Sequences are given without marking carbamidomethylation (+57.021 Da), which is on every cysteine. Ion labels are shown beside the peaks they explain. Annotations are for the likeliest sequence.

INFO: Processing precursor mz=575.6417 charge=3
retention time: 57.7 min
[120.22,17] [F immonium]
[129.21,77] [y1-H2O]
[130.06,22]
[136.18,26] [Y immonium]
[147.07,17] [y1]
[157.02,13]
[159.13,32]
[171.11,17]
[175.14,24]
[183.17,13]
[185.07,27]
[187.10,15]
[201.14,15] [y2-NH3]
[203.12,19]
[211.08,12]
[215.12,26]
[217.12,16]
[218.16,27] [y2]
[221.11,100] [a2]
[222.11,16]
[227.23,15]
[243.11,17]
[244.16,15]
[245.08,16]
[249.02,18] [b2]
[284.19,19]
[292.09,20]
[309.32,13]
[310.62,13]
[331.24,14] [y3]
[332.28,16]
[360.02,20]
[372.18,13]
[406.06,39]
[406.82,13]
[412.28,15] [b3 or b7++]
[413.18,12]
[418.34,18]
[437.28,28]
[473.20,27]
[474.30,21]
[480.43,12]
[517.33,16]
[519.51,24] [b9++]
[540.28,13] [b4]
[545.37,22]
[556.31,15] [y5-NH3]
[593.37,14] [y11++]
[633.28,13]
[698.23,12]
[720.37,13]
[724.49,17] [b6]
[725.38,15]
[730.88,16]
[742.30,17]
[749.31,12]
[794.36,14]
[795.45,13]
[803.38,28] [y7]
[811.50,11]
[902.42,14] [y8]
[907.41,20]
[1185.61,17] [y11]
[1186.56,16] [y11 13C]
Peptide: TFYKPSVVDDELIAK - near certain
Molecular formula: C80H125N17O25 | Monoisotopic mass: 1723.9033 Da | Error: +0.0 ppm | Backbone bonds with an ion: 9 of 14 | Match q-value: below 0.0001

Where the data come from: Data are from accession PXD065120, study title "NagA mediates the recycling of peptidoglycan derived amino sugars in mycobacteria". The sample was sourced from Mycolicibacterium smegmatis. Experimental condition: material: whole cells; medium: Middlebrook 7H9; time: mid-exponential phase (OD600 0.8); genotype: nagA deletion mutant. Enzymatic digestion was performed using trypsin. Tandem mass spectra were obtained on Orbitrap Fusion. Low-resolution MS/MS; allow 0.5 m/z on fragment masses.